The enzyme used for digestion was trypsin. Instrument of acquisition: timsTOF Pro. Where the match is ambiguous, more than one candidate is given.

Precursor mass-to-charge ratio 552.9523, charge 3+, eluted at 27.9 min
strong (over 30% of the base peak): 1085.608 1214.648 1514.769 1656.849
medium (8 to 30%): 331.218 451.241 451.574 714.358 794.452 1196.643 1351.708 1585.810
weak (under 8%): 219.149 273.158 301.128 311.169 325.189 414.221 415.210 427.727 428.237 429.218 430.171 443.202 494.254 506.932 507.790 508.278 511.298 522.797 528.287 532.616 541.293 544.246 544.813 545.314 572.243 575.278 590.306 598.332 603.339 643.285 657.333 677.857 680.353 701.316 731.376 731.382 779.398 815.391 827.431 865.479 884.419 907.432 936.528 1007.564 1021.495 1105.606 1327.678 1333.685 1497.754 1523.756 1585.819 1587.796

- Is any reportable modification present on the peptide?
  No, none.

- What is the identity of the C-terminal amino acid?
  Arginine (R).

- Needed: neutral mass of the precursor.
  It comes to 1655.835 Da, via (m/z − 1.00728) × 3.

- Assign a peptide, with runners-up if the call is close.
  - AAYHEAGLLGEVDRR	0.99

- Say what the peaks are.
  1656.849 prec, 1214.648 y(11), 1514.769 y(13), 1085.608 y(10), 1351.708 y(12), 451.574 y(12)^3+ iso1, 451.241 y(12)^3+, 1585.810 y(14), 1196.643 y(11)-18, 331.218 y(2), 714.358 y(6)-17, 1333.685 y(12)-18, 572.243 b(5), 507.790 y(9)^2+, 273.158 y(4)^2+, 443.202 b(4), 301.128 int(YH), 428.237 y(3)-18, 657.333 y(5)-17, 415.210 a(4), 528.287 y(4)-17, 643.285 b(6), 731.382 y(6), 429.218 y(3)-17, 545.314 y(4), 1497.754 y(13)-17, 827.431 y(7)-17, 414.221 y(7)-17^2+, 430.171 int(YHE)